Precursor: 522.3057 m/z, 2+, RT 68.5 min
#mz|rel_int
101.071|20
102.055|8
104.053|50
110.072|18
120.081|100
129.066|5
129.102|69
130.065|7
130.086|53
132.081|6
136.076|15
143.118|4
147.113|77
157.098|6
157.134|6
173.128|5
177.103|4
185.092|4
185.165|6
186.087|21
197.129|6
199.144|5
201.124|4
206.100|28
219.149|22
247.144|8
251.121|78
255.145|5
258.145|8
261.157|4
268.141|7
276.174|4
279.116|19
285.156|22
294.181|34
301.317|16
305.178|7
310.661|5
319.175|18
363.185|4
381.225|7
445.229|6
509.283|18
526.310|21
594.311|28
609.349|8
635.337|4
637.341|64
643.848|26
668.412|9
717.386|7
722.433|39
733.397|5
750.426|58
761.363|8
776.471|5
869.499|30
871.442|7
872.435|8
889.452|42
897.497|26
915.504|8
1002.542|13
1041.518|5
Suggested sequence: [-17.0265]-QRLQQLFK [99%]
Intensity explained: 54%
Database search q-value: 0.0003
Annotated peaks:
101.071 → imm Q
120.081 → imm F
129.102 → y1-H2O
130.086 → y1-NH3
147.113 → y1
255.145 → b4 2+
268.141 → b2
294.181 → y2
310.661 → b5-NH3 2+
319.175 → b5 2+
381.225 → b3
509.283 → b4
526.310 → RLQQ internal
609.349 → a5
637.341 → b5
722.433 → a6
733.397 → b6-NH3
750.426 → b6
776.471 → y6
869.499 → a7
897.497 → b7

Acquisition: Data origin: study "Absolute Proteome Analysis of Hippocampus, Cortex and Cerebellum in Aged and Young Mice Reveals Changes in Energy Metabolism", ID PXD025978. Organism(s): Mus musculus. The sample: strain: C57BL/10J; extract: SDS lysate, MED FASP LysC and trypsin digest. Protein digestion was performed with trypsin. Fragment spectra were generated by HCD and measured on Q Exactive HF.